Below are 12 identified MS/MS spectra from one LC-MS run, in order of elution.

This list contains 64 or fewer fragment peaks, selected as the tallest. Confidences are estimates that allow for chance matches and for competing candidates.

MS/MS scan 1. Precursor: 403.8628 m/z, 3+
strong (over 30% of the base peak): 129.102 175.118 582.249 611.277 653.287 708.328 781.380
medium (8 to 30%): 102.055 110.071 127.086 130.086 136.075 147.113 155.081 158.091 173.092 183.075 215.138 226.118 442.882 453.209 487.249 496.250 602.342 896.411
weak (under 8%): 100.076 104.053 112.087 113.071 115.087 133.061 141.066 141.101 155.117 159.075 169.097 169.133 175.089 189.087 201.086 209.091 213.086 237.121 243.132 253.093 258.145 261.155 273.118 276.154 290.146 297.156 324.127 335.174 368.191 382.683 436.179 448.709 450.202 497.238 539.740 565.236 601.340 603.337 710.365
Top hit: IEADKAEYDR
Match probability: 0.99
Bond coverage: 8 of 9
Annotation: 653.287 y5+ | 175.118 y1+ | 582.249 y4+ | 781.380 y6+ | 453.209 y3+ | 136.075 immonium Y | 215.138 a2+ | 102.055 immonium E | 896.411 y7+ | 158.091 y1-NH3+ | 273.118 y2-NH3+ | 382.683 y6-NH3++ | 243.132 b2+ | 112.087 immonium R-NH3 | 436.179 y3-NH3+ | 290.146 y2+ | 539.740 y9-H2O++ | 448.709 y7++

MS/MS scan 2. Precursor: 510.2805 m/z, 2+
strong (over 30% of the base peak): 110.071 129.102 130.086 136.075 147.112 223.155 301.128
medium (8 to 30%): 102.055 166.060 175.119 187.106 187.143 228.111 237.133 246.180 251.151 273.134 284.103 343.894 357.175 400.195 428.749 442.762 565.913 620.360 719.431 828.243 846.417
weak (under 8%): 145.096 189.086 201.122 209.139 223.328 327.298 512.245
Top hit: YHVSTSVVK
Match probability: 0.99
Bond coverage: 5 of 8
Annotation: 110.071 immonium H | 301.128 b2+ | 129.102 y1-H2O+ | 130.086 y1-NH3+ | 147.112 y1+ | 136.075 immonium Y | 719.431 y7+ | 273.134 a2+ | 428.749 y8++ | 620.360 y6+ | 187.106 VS internal | 237.133 HV internal | 246.180 y2+ | 400.195 b3+ | 209.139 HV-CO internal | 189.086 ST internal

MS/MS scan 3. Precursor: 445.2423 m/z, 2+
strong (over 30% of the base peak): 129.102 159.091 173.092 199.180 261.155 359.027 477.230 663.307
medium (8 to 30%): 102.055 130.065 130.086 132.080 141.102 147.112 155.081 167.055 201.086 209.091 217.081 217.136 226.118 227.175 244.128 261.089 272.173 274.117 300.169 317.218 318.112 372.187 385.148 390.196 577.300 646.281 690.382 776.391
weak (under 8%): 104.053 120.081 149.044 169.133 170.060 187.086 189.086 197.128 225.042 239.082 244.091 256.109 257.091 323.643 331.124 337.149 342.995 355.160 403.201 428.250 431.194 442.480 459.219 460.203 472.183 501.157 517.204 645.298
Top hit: ILWSENK
Match probability: 0.99
Bond coverage: 6 of 6
Annotation: 199.180 a2+ | 663.307 y5+ | 261.155 y2+ | 159.091 immonium W | 477.230 y4+ | 129.102 y1-H2O+ | 102.055 immonium E | 147.112 y1+ | 244.128 y2-NH3+ | 372.187 y3-H2O+ | 776.391 y6+ | 390.196 y3+ | 646.281 y5-NH3+ | 217.081 SE internal | 130.086 y1-NH3+ | 227.175 b2+ | 272.173 LW-CO internal | 274.117 WS internal | 300.169 LW internal | 459.219 y4-H2O+ | 323.643 y5-NH3++ | 189.086 SE-CO internal | 460.203 y4-NH3+ | 244.091 EN internal | 517.204 WSEN internal | 331.124 SEN internal | 645.298 y5-H2O+ | 256.109 WS-H2O internal

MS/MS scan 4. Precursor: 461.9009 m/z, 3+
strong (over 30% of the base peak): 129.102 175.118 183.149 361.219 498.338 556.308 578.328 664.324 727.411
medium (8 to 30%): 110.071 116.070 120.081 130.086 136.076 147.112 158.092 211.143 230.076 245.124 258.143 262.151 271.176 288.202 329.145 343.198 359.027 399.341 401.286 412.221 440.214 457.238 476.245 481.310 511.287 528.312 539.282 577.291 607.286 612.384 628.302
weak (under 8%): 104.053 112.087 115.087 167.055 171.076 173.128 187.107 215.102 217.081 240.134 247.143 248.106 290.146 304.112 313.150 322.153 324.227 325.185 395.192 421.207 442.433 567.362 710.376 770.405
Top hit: KEWYISTDVSR
Match probability: 0.99
Bond coverage: 9 of 10
Annotation: 175.118 y1+ | 361.219 y3+ | 664.324 y6+ | 476.245 y4+ | 136.076 immonium Y | 607.286 b4+ | 628.302 y10++ | 158.092 y1-NH3+ | 577.291 y5+ | 262.151 y2+ | 258.143 b2+ | 245.124 y2-NH3+ | 240.134 b2-H2O+ | 112.087 immonium R-NH3 | 304.112 STD internal

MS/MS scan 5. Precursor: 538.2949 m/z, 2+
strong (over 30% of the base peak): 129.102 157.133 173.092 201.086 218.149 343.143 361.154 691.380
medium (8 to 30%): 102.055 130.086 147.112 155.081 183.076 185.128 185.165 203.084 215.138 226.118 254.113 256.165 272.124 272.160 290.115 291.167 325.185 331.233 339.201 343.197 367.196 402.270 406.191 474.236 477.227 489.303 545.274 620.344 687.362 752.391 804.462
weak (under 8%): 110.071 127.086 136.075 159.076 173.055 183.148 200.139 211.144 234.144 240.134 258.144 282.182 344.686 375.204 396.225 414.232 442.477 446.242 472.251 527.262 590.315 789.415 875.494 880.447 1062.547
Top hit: EAAIAMSAIAK
Match probability: 0.99
Bond coverage: 9 of 10
Annotation: 691.380 y7+ | 173.092 a2+ | 201.086 b2+ | 157.133 AI-CO internal | 218.149 y2+ | 129.102 y1-H2O+ | 361.154 AMSA internal | 147.112 y1+ | 620.344 y6+ | 183.076 b2-H2O+ | 489.303 y5+ | 290.115 AMS internal | 185.128 AI internal | 272.124 b3+ | 102.055 a1+ | 272.160 SAI internal | 254.113 b3-H2O+ | 130.086 y1-NH3+ | 331.233 y3+ | 343.197 SAIA internal | 367.196 b4-H2O+ | 402.270 y4+ | 804.462 y8+ | 203.084 AM internal | 256.165 AAI internal | 200.139 y2-H2O+ | 875.494 y9+ | 159.076 SA internal

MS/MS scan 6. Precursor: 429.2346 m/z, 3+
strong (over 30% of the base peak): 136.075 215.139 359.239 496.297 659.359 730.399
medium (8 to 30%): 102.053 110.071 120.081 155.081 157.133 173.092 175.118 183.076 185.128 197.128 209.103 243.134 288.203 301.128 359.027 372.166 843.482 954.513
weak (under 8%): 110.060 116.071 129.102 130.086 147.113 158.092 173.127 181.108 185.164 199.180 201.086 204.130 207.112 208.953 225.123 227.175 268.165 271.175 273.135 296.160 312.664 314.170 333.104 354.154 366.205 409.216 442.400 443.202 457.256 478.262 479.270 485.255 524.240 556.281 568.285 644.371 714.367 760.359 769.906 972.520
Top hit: EALELAYHAIR
Match probability: 0.99
Bond coverage: 9 of 10
Annotation: 496.297 y4+ | 730.399 y6+ | 659.359 y5+ | 215.139 LE-CO internal | 136.075 immonium Y | 359.239 y3+ | 110.071 immonium H | 175.118 y1+ | 243.134 LE internal | 102.053 a1+ | 843.482 y7+ | 954.513 y8-H2O+ | 157.133 AL-CO internal | 173.092 a2+ | 288.203 y2+ | 372.166 AYH internal | 185.128 AL internal | 209.103 HA internal | 301.128 YH internal | 183.076 b2-H2O+ | 296.160 b3-H2O+ | 479.270 y4-NH3+ | 201.086 b2+ | 225.123 LE-H2O internal | 972.520 y8+ | 314.170 b3+ | 273.135 YH-CO internal | 158.092 y1-NH3+ | 443.202 AYHA internal | 181.108 HA-CO internal | 271.175 y2-NH3+

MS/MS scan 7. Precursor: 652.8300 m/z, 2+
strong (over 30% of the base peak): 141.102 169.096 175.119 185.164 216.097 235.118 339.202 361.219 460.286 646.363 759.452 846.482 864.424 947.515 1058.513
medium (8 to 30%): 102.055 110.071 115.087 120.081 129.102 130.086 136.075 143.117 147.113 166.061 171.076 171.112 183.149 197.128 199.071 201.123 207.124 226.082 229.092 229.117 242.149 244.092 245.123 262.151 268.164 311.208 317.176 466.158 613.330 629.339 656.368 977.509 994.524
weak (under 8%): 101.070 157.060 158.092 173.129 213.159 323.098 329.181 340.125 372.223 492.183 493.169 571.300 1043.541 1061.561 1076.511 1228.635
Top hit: ENNTSIWVVSR
Match probability: 0.99
Bond coverage: 9 of 10
Annotation: 846.482 y7+ | 646.363 y5+ | 216.097 a2+ | 759.452 y6+ | 460.286 y4+ | 947.515 y8+ | 175.119 y1+ | 361.219 y3+ | 262.151 y2+ | 102.055 a1+ | 226.082 b2-H2O+ | 201.123 SI internal | 244.092 b2+ | 629.339 y5-NH3+ | 245.123 y2-NH3+ | 229.092 NN internal | 1061.561 y9+ | 340.125 b3-H2O+ | 173.129 SI-CO internal | 158.092 y1-NH3+

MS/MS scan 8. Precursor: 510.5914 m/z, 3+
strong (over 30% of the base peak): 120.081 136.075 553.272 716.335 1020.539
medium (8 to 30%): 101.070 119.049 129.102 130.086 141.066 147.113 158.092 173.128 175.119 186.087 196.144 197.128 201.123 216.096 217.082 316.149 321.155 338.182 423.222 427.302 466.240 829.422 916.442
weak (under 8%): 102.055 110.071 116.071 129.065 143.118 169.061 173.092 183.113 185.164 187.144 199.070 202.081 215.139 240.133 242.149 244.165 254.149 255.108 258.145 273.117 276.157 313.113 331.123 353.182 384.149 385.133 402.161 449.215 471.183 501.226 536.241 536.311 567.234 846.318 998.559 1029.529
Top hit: ANSEVLSIYSQYR
Match probability: 0.99
Bond coverage: 11 of 12
Annotation: 136.075 immonium Y | 716.335 y5+ | 553.272 y4+ | 175.119 y1+ | 916.442 y7+ | 217.082 SE internal | 101.070 immonium Q | 321.155 y2-NH3+ | 173.128 LS-CO internal | 158.092 a2+ | 186.087 b2+ | 466.240 y3+ | 338.182 y2+ | 216.096 SQ internal | 829.422 y6+ | 316.149 SEV internal | 201.123 LS internal | 449.215 y3-NH3+ | 501.226 b5+ | 102.055 immonium E | 183.113 LS-H2O internal | 169.061 b2-NH3+ | 202.081 NS internal | 255.108 b3-H2O+ | 331.123 NSE internal | 402.161 b4+ | 1029.529 y8+ | 385.133 b4-NH3+ | 313.113 NSE-H2O internal | 273.117 b3+ | 384.149 b4-H2O+ | 199.070 SE-H2O internal | 536.241 y4-NH3+

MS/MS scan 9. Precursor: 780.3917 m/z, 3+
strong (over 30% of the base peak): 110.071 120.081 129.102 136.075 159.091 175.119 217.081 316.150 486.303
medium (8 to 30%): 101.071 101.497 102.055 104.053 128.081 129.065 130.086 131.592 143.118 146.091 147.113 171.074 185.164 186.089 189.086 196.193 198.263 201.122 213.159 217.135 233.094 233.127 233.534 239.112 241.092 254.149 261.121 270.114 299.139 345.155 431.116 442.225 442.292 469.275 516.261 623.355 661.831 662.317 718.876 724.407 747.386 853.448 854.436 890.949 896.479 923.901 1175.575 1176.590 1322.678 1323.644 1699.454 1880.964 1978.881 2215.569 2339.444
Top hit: TDVLMTWGLFGGAHETHPTLR
Match probability: 0.90
Bond coverage: 9 of 20
Annotation: 316.150 b3+ | 217.081 b2+ | 120.081 immonium F | 110.071 immonium H | 486.303 y4+ | 159.091 immonium W | 175.119 y1+ | 724.407 y6+ | 1175.575 y11+ | 185.164 VL-CO internal | 129.065 GA internal | 239.112 TH internal | 189.086 a2+ | 853.448 y7+ | 661.831 y12++ | 101.071 GA-CO internal | 213.159 VL internal | 104.053 immonium M | 345.155 TWG internal | 102.055 immonium E | 623.355 y5+ | 469.275 y4-NH3+ | 186.089 GGA internal | 233.094 MT internal

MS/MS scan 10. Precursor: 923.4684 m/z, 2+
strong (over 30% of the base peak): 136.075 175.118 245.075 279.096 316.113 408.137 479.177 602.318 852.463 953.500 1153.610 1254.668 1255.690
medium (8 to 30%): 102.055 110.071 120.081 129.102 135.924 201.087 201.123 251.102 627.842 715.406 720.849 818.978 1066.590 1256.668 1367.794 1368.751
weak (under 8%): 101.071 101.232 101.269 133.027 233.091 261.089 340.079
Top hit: YDEAITSLTHLLQADR
Match probability: 0.99
Bond coverage: 11 of 15
Annotation: 279.096 b2+ | 1254.668 y11+ | 408.137 b3+ | 479.177 b4+ | 136.075 immonium Y | 316.113 DEA internal | 1153.610 y10+ | 953.500 y8+ | 175.118 y1+ | 852.463 y7+ | 602.318 y5+ | 245.075 DE internal | 251.102 a2+ | 715.406 y6+ | 201.087 EA internal | 1066.590 y9+ | 102.055 immonium E | 110.071 immonium H | 627.842 y11++ | 201.123 SL internal | 261.089 b2-H2O+ | 101.071 immonium Q

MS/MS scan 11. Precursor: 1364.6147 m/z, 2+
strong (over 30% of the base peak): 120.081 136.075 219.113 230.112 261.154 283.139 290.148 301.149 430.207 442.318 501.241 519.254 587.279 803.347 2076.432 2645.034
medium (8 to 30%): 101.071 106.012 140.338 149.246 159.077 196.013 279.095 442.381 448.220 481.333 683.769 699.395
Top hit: SAAAFAVYDDSQEELQTVTDYYNK
Match probability: 0.90
Bond coverage: 8 of 23
Annotation: 230.112 b3+ | 803.347 y6+ | 430.207 b5-H2O+ | 283.139 b4-H2O+ | 219.113 AF internal | 501.241 b6-H2O+ | 587.279 y4+ | 290.148 AAF internal | 136.075 immonium Y | 301.149 b4+ | 261.154 y2+ | 120.081 immonium F | 519.254 b6+ | 101.071 immonium Q | 159.077 b2+ | 448.220 b5+ | 279.095 YD internal

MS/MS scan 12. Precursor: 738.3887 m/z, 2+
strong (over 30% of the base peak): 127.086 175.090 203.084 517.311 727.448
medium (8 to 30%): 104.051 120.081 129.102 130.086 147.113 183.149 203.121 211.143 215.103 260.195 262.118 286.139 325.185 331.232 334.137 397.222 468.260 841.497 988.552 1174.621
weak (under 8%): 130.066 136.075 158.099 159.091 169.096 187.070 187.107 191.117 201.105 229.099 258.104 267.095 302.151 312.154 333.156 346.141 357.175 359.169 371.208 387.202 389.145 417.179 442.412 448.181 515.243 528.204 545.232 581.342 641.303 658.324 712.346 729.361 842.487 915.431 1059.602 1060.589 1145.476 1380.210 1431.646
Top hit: AMVDAFNPIWALK
Match probability: 0.99
Bond coverage: 10 of 12
Annotation: 175.090 a2+ | 203.084 b2+ | 517.311 y4+ | 727.448 y6+ | 120.081 immonium F | 1174.621 y10+ | 468.260 PIWA internal | 331.232 y3+ | 183.149 PI-CO internal | 215.103 VD internal | 147.113 y1+ | 104.051 immonium M | 988.552 y8+ | 262.118 FN internal | 286.139 VDA internal | 841.497 y7+ | 260.195 y2+ | 211.143 PI internal | 397.222 PIW internal | 129.102 y1-H2O+ | 325.185 NPI internal | 130.086 y1-NH3+ | 334.137 DAF internal | 159.091 immonium W | 187.070 DA internal | 346.141 MVD internal | 581.342 PIWAL internal | 187.107 VD-CO internal | 302.151 b3+ | 1059.602 y9+ | 417.179 b4+ | 371.208 IWA internal | 448.181 DAFN internal | 333.156 AFN internal | 359.169 FNP internal

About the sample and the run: The proteins had been digested by trypsin. Note that the instrument was Q Exactive.